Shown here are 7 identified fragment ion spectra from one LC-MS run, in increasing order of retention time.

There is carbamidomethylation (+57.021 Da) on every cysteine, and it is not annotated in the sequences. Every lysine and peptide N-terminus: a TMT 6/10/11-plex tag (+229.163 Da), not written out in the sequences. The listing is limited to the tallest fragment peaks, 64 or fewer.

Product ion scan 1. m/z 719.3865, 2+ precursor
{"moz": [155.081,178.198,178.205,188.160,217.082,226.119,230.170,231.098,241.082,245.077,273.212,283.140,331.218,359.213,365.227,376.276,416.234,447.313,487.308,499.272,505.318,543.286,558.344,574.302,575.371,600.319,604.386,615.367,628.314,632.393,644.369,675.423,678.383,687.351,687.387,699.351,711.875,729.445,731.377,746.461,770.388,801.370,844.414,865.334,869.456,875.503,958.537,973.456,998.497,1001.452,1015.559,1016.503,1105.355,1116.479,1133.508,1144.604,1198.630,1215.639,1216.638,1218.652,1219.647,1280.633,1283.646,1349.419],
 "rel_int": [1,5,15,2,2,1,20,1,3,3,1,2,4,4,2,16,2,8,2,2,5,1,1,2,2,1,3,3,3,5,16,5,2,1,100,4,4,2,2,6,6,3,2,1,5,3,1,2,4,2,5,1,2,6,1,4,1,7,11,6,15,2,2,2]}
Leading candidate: EGM[Oxidation]EAAVEK
ID confidence: 90%
Elemental formula: C55[13C]8H106N12[15N]2O21S; Theoretical neutral mass: 1436.7587 Da; Intensity explained: 56%; Bonds covered: 8 of 8; Species: Mus musculus
Peak labels: 230.170 = tag ion, 331.218 = a1, 359.213 = b1, 376.276 = y1, 416.234 = b2, 487.308 = y2-18, 499.272 = b3-64, 505.318 = y2, 604.386 = y3, 628.314 = b4-64, 675.423 = y4, 687.387 = precursor-64^2+, 699.351 = b5-64, 746.461 = y5, 770.388 = b6-64, 869.456 = b7-64, 875.503 = y6, 958.537 = y7-64, 998.497 = b8-64, 1015.559 = y8-64

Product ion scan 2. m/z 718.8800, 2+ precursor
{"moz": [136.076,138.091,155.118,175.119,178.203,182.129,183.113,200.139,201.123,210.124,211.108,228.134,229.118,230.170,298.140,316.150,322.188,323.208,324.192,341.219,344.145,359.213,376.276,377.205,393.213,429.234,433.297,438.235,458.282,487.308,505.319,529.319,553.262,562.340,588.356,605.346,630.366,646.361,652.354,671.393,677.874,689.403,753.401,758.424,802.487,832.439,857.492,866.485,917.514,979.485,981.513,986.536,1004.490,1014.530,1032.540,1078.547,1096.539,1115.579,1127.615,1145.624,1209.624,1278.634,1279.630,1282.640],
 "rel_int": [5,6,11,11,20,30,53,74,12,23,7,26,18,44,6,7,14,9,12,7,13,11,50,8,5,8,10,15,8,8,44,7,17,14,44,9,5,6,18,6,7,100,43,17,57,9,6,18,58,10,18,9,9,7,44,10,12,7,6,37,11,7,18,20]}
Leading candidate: EVATQVEEFR
ID confidence: 90%
Elemental formula: C60[13C]4H102N15[15N]O21; Theoretical neutral mass: 1435.7510 Da; Intensity explained: 13%; Bonds covered: 9 of 9; Species: Mus musculus
Peak labels: 175.119 = y1, 230.170 = tag ion, 322.188 = y2, 359.213 = b1, 458.282 = b2, 529.319 = b3, 630.366 = b4, 758.424 = b5, 857.492 = b6, 979.485 = y8, 986.536 = b7, 1078.547 = y9, 1115.579 = b8

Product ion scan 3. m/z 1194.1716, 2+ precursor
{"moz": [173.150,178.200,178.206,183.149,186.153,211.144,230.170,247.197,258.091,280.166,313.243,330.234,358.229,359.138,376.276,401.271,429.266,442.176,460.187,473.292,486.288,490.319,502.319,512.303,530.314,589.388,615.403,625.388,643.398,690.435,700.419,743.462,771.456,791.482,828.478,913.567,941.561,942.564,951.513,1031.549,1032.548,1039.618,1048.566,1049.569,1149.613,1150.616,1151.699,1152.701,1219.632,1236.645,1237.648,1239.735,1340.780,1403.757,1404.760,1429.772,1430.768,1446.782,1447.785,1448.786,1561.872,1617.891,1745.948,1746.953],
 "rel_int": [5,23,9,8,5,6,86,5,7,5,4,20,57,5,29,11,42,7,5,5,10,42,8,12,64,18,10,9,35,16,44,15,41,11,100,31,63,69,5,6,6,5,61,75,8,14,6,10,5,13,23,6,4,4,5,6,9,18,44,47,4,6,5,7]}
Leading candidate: QATLGAGLPISTPCTTVNK
ID confidence: 99%
Elemental formula: C98[13C]8H181N25[15N]2O32S; Theoretical neutral mass: 2386.3296 Da; Intensity explained: 79%; Bonds covered: 17 of 18; Species: Mus musculus
Peak labels: 183.149 = internal LP-28, 211.144 = internal LP, 230.170 = tag ion, 258.091 = internal PC, 330.234 = a1, 358.229 = b1, 359.138 = internal TPC, 376.276 = y1, 401.271 = a2, 429.266 = b2, 460.187 = internal TPCT, 473.292 = y2-17, 490.319 = y2, 502.319 = a3, 512.303 = b3-18, 530.314 = b3, 589.388 = y3, 615.403 = a4, 625.388 = b4-18, 643.398 = b4, 690.435 = y4, 700.419 = b5, 743.462 = a6, 771.456 = b6, 791.482 = y5, 828.478 = b7, 913.567 = a8, 941.561 = b8, 942.564 = b8 isotope, 951.513 = y6, 1031.549 = y7-17, 1032.548 = y7-17 isotope, 1048.566 = y7, 1049.569 = y7 isotope, 1149.613 = y8, 1151.699 = b10, 1236.645 = y9, 1446.782 = y11

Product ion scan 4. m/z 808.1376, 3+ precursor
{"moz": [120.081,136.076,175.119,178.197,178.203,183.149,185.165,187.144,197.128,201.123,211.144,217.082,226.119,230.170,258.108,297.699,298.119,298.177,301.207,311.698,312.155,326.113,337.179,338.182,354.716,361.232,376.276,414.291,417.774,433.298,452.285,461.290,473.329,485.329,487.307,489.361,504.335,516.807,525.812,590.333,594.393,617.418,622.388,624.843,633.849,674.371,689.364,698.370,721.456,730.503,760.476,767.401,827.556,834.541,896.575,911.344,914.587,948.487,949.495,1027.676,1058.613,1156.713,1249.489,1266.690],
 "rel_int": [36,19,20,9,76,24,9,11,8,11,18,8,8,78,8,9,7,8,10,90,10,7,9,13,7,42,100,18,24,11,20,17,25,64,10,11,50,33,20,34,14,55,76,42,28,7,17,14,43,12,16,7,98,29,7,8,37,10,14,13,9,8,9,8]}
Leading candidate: ALAHVLSEESELSPLLQK
ID confidence: 99%
Elemental formula: C103[13C]8H186N24[15N]2O33; Theoretical neutral mass: 2421.3885 Da; Intensity explained: 75%; Bonds covered: 17 of 17; Species: Mus musculus
Peak labels: 183.149 = internal PL-28, 201.123 = internal LS, 211.144 = internal PL, 217.082 = internal SE, 230.170 = tag ion, 298.177 = internal LSP, 301.207 = b1, 311.698 = b4^2+, 361.232 = b5^2+, 376.276 = y1, 414.291 = b2, 417.774 = b6^2+, 452.285 = b7-18^2+, 461.290 = b7^2+, 485.329 = b3, 487.307 = y2-17, 504.335 = y2, 516.807 = b8-18^2+, 525.812 = b8^2+, 590.333 = b9^2+, 594.393 = a4, 617.418 = y3, 622.388 = b4, 624.843 = b10-18^2+, 633.849 = b10^2+, 689.364 = b11-18^2+, 698.370 = b11^2+, 721.456 = b5, 730.503 = y4, 827.556 = y5, 834.541 = b6, 896.575 = y6-18, 914.587 = y6, 1027.676 = y7, 1156.713 = y8, 1266.690 = b10

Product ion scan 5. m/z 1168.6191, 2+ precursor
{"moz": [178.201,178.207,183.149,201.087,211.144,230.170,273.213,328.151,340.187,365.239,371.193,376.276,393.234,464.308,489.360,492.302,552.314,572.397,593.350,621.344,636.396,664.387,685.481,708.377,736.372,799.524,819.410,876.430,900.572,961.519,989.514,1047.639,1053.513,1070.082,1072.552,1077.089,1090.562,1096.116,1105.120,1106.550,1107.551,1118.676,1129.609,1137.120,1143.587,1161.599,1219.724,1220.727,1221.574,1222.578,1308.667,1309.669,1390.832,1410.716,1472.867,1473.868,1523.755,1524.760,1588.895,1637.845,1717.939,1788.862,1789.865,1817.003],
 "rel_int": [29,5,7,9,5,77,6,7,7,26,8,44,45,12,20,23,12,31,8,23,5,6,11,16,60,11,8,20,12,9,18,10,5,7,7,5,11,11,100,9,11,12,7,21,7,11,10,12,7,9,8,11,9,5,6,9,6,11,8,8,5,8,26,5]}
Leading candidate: YVEDM[Oxidation]GLTAFTNLM[Oxidation]IK
ID confidence: 99%
Elemental formula: C99[13C]8H172N20[15N]2O31S2; Theoretical neutral mass: 2335.2209 Da; Intensity explained: 58%; Bonds covered: 8 of 15; Species: Mus musculus
Peak labels: 230.170 = tag ion, 365.239 = a1, 376.276 = y1, 393.234 = b1, 464.308 = a2, 489.360 = y2, 492.302 = b2, 572.397 = y3-64, 593.350 = a3, 621.344 = b3, 636.396 = y3, 685.481 = y4-64, 708.377 = a4, 736.372 = b4, 799.524 = y5-64, 819.410 = b5-64, 876.430 = b6-64, 900.572 = y6-64, 989.514 = b7-64, 1047.639 = y7-64, 1053.513 = b7, 1090.562 = b8-64, 1118.676 = y8-64, 1161.599 = b9-64, 1219.724 = y9-64, 1220.727 = y9-64 isotope, 1308.667 = b10-64, 1309.669 = b10-64 isotope, 1523.755 = b12-64

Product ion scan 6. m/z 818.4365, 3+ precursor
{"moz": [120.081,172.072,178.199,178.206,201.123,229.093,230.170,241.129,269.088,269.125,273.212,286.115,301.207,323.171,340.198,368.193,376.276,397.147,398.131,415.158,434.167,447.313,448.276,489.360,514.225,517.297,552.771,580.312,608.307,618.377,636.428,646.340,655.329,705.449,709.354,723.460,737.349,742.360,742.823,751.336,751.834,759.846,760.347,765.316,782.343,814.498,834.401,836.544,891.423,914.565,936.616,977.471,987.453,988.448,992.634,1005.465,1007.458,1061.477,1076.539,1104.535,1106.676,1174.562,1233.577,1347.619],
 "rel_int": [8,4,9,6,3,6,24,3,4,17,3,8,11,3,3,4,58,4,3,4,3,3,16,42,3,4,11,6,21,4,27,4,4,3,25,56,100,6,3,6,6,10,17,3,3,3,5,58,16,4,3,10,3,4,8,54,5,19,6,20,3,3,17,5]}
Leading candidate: AFCEPGNVENNGVLSFIK
ID confidence: 99%
Elemental formula: C104[13C]8H175N25[15N]2O32S; Theoretical neutral mass: 2452.2826 Da; Intensity explained: 80%; Bonds covered: 16 of 17; Species: Mus musculus
Peak labels: 120.081 = immonium F, 172.072 = internal GN, 201.123 = internal LS, 229.093 = internal NN, 230.170 = tag ion, 269.125 = internal PGN, 273.212 = a1, 286.115 = internal NNG, 301.207 = b1, 368.193 = internal PGNV, 376.276 = y1, 415.158 = internal ENNG, 448.276 = b2, 489.360 = y2, 580.312 = a3, 608.307 = b3, 636.428 = y3, 705.449 = y4-18, 709.354 = a4, 723.460 = y4, 737.349 = b4, 834.401 = b5, 836.544 = y5, 891.423 = b6, 977.471 = a7, 987.453 = b7-18, 988.448 = b7-17, 992.634 = y7, 1005.465 = b7, 1076.539 = a8, 1104.535 = b8, 1106.676 = y8, 1233.577 = b9, 1347.619 = b10
Likely co-fragmented peptide: YFDSFGDLSSASAIM[Oxidation]GNAK [z=3] - 447.313 = y2, 618.377 = y4, 655.329 = b3, 742.360 = b4, 1061.477 = b7, 1174.562 = b8

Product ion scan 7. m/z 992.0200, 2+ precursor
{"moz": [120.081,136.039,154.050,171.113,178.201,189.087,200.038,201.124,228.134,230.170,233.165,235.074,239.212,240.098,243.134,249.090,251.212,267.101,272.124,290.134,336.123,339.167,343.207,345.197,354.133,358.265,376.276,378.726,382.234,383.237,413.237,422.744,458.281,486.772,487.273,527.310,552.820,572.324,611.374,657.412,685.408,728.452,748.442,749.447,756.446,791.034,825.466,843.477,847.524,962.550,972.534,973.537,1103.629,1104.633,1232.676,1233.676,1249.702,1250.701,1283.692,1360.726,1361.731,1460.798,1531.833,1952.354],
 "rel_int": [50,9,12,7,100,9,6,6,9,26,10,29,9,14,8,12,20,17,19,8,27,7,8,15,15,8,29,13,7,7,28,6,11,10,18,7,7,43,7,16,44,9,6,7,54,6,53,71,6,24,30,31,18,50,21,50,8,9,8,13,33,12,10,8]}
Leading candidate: DINLASFIEQVAVSM[Oxidation]T
ID confidence: 99%
Elemental formula: C84[13C]4H144N19[15N]O29S; Theoretical neutral mass: 1982.0233 Da; Intensity explained: 51%; Bonds covered: 11 of 15; Species: Mus musculus
Peak labels: 120.081 = immonium F, 171.113 = internal VA, 228.134 = internal IN, 230.170 = tag ion, 235.074 = internal SM[Oxidation], 243.134 = internal IE, 249.090 = y2-18, 267.101 = y2, 290.134 = y3-64, 336.123 = y3-18, 345.197 = b1, 354.133 = y3, 458.281 = b2, 572.324 = b3, 657.412 = a4, 685.408 = b4, 728.452 = a5, 756.446 = b5, 825.466 = b6-18, 843.477 = b6, 972.534 = b7-18, 973.537 = b7-18 isotope, 1103.629 = b8, 1232.676 = b9, 1360.726 = b10

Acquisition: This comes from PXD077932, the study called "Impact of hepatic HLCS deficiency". Origin (species): Mus musculus. Recorded for this sample: run type: fraction series; material: liver; genotype: Hlcs floxed; time: 24 h fasted; tmt mix: eGFP-injected control and iCre-injected Hlcs liver knockout; fraction: 9. Enzyme: trypsin. The mass spectrometer used was Orbitrap Fusion Lumos, with HCD as the fragmentation method.